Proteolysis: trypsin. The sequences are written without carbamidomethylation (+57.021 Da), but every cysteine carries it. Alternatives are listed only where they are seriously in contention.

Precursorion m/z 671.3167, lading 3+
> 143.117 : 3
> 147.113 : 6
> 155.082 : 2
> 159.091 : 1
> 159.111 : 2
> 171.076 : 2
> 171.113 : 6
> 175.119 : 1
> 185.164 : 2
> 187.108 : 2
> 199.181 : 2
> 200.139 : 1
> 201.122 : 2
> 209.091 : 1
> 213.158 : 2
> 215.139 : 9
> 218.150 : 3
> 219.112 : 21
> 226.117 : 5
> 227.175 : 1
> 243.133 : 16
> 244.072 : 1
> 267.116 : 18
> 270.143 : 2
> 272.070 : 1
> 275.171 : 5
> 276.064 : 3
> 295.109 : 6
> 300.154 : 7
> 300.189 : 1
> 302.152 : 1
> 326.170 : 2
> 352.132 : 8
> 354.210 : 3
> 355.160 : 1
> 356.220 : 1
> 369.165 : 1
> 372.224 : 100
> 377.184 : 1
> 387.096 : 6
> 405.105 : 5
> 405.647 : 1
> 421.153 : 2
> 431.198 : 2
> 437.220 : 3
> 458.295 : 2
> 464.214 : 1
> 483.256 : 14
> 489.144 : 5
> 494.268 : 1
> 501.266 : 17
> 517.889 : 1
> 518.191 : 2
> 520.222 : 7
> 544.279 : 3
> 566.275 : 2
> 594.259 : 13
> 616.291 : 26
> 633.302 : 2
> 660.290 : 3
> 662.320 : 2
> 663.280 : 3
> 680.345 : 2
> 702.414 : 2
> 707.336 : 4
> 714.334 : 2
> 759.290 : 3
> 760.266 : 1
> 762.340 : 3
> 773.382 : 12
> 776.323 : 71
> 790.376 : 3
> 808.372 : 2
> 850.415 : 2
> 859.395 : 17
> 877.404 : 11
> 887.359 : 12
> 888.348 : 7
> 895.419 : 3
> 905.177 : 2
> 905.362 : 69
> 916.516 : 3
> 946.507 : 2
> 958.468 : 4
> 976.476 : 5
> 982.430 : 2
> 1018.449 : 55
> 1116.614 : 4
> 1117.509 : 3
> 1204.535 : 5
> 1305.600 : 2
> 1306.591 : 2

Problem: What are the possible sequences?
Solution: YMGLELTSVLECDEPGAK (prob. 0.99)

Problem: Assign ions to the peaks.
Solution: {"int GL-CO": 143.12, "y1": 147.11, "int PG": 155.08, "int SV-CO": 159.11, "int GL": 171.11, "int VL-CO": 185.16, "int SV": 187.11, "y2-H2O": 200.14, "y2-NH3": 201.12, "int VL": 213.16, "int LT": 215.14, "y2": 218.15, "int PGA": 226.12, "int LE": 243.13, "a2": 267.12, "y3": 275.17, "int CD": 276.06, "b2": 295.11, "int GLE": 300.15, "int SVL": 300.19, "int MGL": 302.15, "b3": 352.13, "y4-H2O": 354.21, "int EPGA": 355.16, "int LEL": 356.22, "y4": 372.22, "int ECD-H2O": 387.10, "int ECD": 405.11, "int MGLE": 431.20, "y5-H2O": 483.26, "y5": 501.27, "int LECD": 518.19, "b5": 594.26, "y6": 616.29, "b6": 707.34, "y7-NH3": 759.29, "y7": 776.32, "b7-H2O": 790.38, "y16-H2O^2": 850.42, "b8-H2O": 877.40, "y8-H2O": 887.36, "y8-NH3": 888.35, "b8": 895.42, "y8": 905.36, "b9-H2O": 976.48, "y9": 1018.45, "y10": 1117.51, "y11": 1204.54, "y12": 1305.60}

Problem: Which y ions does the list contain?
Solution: y1, y2, y3, y4, y5, y6, y7, y8, y9, y10, y11 and y12.